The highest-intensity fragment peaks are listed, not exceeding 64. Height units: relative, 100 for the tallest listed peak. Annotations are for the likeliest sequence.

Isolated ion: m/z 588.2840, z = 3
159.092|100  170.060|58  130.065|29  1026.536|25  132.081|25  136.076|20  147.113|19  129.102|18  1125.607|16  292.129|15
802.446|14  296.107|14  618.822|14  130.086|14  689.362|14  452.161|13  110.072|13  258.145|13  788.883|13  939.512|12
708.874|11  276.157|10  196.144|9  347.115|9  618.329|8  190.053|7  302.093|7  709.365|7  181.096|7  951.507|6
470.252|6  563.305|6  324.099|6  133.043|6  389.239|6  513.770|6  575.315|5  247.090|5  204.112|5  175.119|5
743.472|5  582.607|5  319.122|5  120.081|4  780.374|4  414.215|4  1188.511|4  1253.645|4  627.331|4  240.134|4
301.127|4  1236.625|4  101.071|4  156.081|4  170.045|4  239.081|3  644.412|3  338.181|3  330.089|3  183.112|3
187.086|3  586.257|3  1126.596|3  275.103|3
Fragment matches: immonium Q 101.071, immonium H 110.072, y(1)-H2O+ 129.102, y(1)-NH3+ 130.086, immonium C(cam) 133.043, immonium Y 136.076, y(1)+ 147.113, immonium W 159.092, y(2)-H2O+ 258.145, y(2)+ 276.157, int(YQ) 292.129, int(C(cam)Y-CO) 296.107, int(NW) 301.127, a(2)+ 319.122, int(C(cam)Y) 324.099, int(SHL) 338.181, b(2)+ 347.115, y(3)+ 389.239, int(LNW) 414.215, int(C(cam)YQ) 452.161, y(7)++ 470.252, y(8)++ 513.770, y(9)++ 563.305, y(4)+ 575.315, precursor-NH3+++ 582.607, b(9)-NH3++ 586.257, y(10)-H2O++ 618.329, y(10)-NH3++ 618.822, y(10)++ 627.331, y(5)+ 689.362, y(11)++ 708.874, y(12)-NH3++ 780.374, y(12)++ 788.883, y(6)+ 802.446, y(7)+ 939.512, y(8)+ 1026.536, y(9)+ 1125.607, b(9)+ 1188.511, y(10)-NH3+ 1236.625, y(10)+ 1253.645
Call: WC(cam)YQVSHLNWLEK (confidence 0.99)
Mods: carbamidomethylation on C2
Theoretical neutral mass: 1761.8297 Da
Cleavages seen: 12 of 12
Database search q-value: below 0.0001
Protein: Regulator of microtubule dynamics protein 3 (Rmdn3, Q3UJU9)
Taxon: Mus musculus
Precursor neutral mass: 1761.830 Da

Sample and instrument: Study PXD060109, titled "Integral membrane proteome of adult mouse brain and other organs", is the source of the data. Species: Mus musculus. Experimental condition: genotype: wild type; material: intestine; extract: integral membrane fraction (carbonate-extracted); time: adult. The protease used was trypsin.